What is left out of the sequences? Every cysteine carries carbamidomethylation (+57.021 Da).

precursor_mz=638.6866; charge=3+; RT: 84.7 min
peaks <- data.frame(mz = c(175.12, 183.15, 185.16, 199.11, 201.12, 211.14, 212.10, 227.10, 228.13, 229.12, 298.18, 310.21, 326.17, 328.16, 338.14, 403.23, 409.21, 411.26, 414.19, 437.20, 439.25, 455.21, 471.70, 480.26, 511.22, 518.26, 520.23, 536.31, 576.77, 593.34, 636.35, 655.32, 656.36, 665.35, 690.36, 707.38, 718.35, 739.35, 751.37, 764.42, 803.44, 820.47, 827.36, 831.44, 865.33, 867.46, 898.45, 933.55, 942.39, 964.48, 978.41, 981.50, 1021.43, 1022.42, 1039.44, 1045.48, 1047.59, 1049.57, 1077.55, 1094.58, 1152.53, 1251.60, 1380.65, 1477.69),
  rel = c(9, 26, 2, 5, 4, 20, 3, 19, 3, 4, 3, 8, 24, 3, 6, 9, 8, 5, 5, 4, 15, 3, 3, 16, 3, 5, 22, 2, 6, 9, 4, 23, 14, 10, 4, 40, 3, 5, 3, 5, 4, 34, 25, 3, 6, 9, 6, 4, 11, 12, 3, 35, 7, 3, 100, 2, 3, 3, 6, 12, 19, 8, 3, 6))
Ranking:
* KPLSTEPNNLLNIASFR: 0.99
Molecular formula: C85H140N24O26
Monoisotopic mass: 1913.0371 Da
Precursor mass error: +0.5 ppm
Cleavages seen: 9 of 16
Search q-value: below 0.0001
Protein: Large ribosomal subunit protein eL28 (g.9411, A0A1B6EMQ6)
Observed mass: 1913.038 Da
Labelled peaks: 175.12 y(1), 409.21 y(3), 480.26 y(4), 593.34 y(5), 707.38 y(6), 820.47 y(7), 933.55 y(8), 1047.59 y(9), 656.36 b(6), 867.46 b(8), 981.50 b(9), 1094.58 b(10), 690.36 y(6)-NH3, 803.44 y(7)-NH3, 964.48 b(9)-NH3, 1077.55 b(10)-NH3, 298.18 PLS internal

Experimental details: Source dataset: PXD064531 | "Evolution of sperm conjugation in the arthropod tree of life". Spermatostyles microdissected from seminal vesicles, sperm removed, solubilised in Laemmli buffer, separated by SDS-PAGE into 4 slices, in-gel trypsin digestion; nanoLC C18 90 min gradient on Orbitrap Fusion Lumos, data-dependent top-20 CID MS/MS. The sample: organism: Cuerna striata; material: spermatostyles (pooled from several males); extract: SDS-PAGE gel slice, in-gel tryptic digest; fraction: gel slice 4. Digestion protease: trypsin. MS instrument: Orbitrap Fusion Lumos.